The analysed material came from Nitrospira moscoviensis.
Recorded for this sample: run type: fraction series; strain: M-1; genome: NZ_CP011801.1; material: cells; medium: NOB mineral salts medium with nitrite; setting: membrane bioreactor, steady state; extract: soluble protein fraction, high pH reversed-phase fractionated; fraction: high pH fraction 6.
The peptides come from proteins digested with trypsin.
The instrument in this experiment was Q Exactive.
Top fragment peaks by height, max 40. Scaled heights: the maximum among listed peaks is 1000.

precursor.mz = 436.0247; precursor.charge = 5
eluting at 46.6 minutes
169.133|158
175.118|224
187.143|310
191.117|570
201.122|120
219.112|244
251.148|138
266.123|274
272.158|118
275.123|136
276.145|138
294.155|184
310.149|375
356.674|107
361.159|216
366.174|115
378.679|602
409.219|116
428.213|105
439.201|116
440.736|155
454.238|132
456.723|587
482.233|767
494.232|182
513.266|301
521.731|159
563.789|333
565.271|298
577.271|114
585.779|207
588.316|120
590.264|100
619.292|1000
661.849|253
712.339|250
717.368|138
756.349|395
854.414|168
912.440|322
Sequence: AAFADLHQPVTLGVHHGSYR [99%]
Mods: none; Monoisotopic mass: 2175.0974 Da; Intensity explained: 75%; Bond coverage: 10 of 19; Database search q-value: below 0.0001; Source protein: DUF3501 domain-containing protein (NITMOv2_4339, A0A0K2GIE2); Location: 156-175; Protein's organism: Nitrospira moscoviensis; Neutral mass: 2175.087 Da
Identified fragments:
169.133|158 "?"
175.118|224 "y1"
187.143|310 "?"
191.117|570 "int. AF-CO"
201.122|120 "int. VT"
219.112|244 "int. AF"
251.148|138 "int. LH"
266.123|274 "int. HQ"
272.158|118 "int. TLG"
275.123|136 "int. HH"
276.145|138 "?"
294.155|184 "int. GVH"
310.149|375 "y5^2+"
356.674|107 "?"
361.159|216 "?"
366.174|115 "int. DLH"
378.679|602 "y6^2+"
409.219|116 "y11^3+"
428.213|105 "y7^2+"
439.201|116 "?"
440.736|155 "?"
454.238|132 "?"
456.723|587 "y8^2+"
482.233|767 "y4"
494.232|182 "int. DLHQ"
513.266|301 "y9^2+"
521.731|159 "?"
563.789|333 "y10^2+"
565.271|298 "?"
577.271|114 "?"
585.779|207 "?"
588.316|120 "?"
590.264|100 "?"
619.292|1000 "y5"
661.849|253 "y12^2+"
712.339|250 "?"
717.368|138 "y13-NH3^2+"
756.349|395 "y6"
854.414|168 "b8"
912.440|322 "y8"